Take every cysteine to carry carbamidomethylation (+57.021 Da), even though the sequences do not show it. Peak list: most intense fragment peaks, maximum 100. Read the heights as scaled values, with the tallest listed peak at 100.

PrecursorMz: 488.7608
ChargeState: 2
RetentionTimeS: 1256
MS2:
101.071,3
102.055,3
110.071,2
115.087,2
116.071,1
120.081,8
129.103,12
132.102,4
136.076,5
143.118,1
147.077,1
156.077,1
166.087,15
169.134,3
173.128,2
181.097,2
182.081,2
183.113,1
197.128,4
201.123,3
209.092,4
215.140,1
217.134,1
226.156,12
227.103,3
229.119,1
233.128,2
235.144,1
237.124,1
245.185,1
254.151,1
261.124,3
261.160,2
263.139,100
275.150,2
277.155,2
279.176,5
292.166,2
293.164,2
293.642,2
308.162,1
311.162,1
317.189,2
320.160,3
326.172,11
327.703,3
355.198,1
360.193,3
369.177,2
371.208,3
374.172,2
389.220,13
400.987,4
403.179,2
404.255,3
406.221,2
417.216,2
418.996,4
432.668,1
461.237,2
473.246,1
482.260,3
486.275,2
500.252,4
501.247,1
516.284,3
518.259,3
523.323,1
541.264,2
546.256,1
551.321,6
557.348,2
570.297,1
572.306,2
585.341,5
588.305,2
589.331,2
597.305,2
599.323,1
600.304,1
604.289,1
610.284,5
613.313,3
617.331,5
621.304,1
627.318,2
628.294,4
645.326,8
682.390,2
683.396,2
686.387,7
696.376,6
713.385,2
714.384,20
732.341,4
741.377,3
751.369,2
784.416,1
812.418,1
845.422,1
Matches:
1. PKYPVEPF (high, 99%)
Elemental formula: C49H69N9O12
Calculated monoisotopic mass: 975.5066 Da
Error: +0.5 ppm
Intensity explained: 60%
From protein: Beta-casein (CSN2, P02666)
Protein positions: 127-134
Taxon: Bos taurus
Measured neutral mass: 975.507 Da
Residues the ladder does not order: P1-K2
Assignments:
y1	166.087
y2	263.139
y5	588.305
y6	751.369
b2	226.156
b3	389.220
b4	486.275
b5	585.341
b6	714.384
b7^2	406.221
y3-H2O	374.172
y5-H2O	570.297
b3-H2O	371.208
b6-H2O	696.376
a5	557.348
a6	686.387
int PV-CO	169.134
int PV	197.128
int VE-CO	201.123
int EP-H2O	209.092
int EP	227.103
int VE	229.119
int YP-CO	233.128
int YP	261.124
int KY	292.166
int PVE-H2O	308.162
int PVE	326.172
int YPV	360.193
E immonium	102.055
F immonium	120.081
Y immonium	136.076

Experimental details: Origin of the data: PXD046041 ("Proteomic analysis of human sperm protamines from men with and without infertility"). The sample was prepared from Homo sapiens. The study assesses protamine isoforms and post-translational modifications in human sperm to find how they differ in infertile men with reduced sperm motility or low sperm count. Sperm from fertile normozoospermic men, infertile asthenozoospermic men and infertile oligoasthenoteratozoospermic men were analysed by top-down and bottom-up LC-MS. These bottom-up runs digest gel-isolated protamine bands with trypsin, chymotrypsin or elastase. Conditions of this sample: material: sperm; extract: acid-extracted protamines, gel bands of protamine 1 and 2. The protein sample was treated with chymotrypsin for digestion. Mass spectrometer: Orbitrap Fusion Lumos.